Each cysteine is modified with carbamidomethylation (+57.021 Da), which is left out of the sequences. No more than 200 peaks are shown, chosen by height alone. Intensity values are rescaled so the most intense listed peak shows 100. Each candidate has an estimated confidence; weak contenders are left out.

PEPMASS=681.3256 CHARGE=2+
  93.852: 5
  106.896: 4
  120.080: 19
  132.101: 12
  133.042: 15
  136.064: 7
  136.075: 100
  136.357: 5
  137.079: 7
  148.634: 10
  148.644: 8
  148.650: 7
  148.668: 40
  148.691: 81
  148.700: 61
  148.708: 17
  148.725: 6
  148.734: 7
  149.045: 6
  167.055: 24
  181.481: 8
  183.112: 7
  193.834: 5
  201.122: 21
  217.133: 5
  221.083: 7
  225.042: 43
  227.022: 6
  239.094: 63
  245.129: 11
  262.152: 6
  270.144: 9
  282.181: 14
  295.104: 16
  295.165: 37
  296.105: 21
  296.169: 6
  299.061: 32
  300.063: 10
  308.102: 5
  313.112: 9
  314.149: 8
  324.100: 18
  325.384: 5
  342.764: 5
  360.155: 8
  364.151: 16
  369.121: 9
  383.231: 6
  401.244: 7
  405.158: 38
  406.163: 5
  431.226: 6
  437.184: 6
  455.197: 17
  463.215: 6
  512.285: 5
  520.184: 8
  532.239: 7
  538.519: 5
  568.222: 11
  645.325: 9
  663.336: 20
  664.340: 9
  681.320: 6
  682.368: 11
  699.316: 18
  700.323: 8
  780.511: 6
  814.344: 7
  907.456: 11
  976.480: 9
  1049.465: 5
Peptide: ISVTFDPFCYL
Certainty: 0.99
Other contenders: none close
Modifications: only the fixed ones
Formula: C65H92N12O18S
Precursor mass error: -0.5 ppm
Intensity explained: 41%
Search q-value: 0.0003
Protein match: Ubiquitin carboxyl-terminal hydrolase 15 (USP15, Q9Y4E8)
Location: 454-464
Organism: Homo sapiens
Measured neutral mass: 1360.637 Da
Peak identities: 132.101 is y1; 295.165 is y2; 455.197 is y3; 699.316 is y5; 814.344 is y6; 201.122 is b2; 401.244 is b4; 663.336 is b6; 907.456 is b8; 437.184 is y3-H2O; 183.112 is b2-H2O; 282.181 is b3-H2O; 383.231 is b4-H2O; 645.325 is b6-H2O; 1049.465 is b9-H2O; 360.155 is FDP internal; 364.151 is TFD internal; 405.158 is PFC internal; 520.184 is DPFC internal; 568.222 is PFCY internal; 120.080 is immonium F; 133.042 is immonium C(cam); 136.075 is immonium Y; 137.079 is immonium Y 13C; 296.169 is y2 13C; 406.163 is PFC internal 13C; 664.340 is b6 13C; 700.323 is y5 13C

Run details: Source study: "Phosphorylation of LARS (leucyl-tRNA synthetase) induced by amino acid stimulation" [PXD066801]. In terms of species, the sample is from Homo sapiens. HEK293T cells transfected with FLAG-LARS; RIPA lysis, anti-FLAG resin pull-down, SDS-PAGE, in-gel trypsin digestion of LARS band, graphite desalting; label-free LC-MS/MS on Orbitrap Eclipse. Sample details: strain: HEK293T; material: cells; genotype: overexpression of FLAG-tagged LARS; extract: anti-FLAG affinity purification, in-gel digest of LARS band. Proteins were proteolysed with trypsin. The experiment used Orbitrap Eclipse as its mass spectrometer.